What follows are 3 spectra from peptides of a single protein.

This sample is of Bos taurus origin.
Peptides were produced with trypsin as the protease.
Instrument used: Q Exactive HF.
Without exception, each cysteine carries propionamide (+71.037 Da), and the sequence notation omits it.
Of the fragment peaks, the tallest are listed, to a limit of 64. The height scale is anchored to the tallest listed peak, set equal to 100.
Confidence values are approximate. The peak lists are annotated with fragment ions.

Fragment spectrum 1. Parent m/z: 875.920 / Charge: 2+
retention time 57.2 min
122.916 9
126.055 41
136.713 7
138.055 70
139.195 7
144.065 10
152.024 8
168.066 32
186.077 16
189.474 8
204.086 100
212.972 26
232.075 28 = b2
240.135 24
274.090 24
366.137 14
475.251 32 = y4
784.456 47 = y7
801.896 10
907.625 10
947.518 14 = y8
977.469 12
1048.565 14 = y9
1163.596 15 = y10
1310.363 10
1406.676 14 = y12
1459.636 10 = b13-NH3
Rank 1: GCLDQDTYPLVAEQK (confidence 99%)

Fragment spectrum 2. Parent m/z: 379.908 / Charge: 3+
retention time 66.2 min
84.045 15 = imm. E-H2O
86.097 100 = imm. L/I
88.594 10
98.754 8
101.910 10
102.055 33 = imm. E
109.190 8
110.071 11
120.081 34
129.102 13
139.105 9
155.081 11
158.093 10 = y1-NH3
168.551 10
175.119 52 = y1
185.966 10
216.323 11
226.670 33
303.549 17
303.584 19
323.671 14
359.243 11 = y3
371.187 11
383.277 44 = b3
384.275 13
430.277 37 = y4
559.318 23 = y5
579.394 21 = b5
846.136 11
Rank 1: LRLPVEAALR (confidence 99%)

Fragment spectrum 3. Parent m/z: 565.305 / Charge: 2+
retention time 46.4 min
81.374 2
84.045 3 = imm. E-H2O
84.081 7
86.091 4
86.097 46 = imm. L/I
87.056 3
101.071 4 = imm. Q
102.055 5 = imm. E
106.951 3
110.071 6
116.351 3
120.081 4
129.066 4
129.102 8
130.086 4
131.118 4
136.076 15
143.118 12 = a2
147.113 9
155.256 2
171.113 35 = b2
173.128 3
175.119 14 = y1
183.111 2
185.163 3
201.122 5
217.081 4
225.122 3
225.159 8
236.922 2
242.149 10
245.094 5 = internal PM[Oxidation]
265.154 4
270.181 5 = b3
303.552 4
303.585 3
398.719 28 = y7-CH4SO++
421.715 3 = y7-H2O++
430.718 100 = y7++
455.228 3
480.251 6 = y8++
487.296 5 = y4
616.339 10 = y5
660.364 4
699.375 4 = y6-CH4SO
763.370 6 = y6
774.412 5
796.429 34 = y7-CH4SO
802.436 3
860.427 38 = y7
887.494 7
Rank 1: GLVPM[Oxidation]EQAIR (confidence 99%)

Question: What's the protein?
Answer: Epiplakin 1 (EPPK1, A0A3Q1LMV9).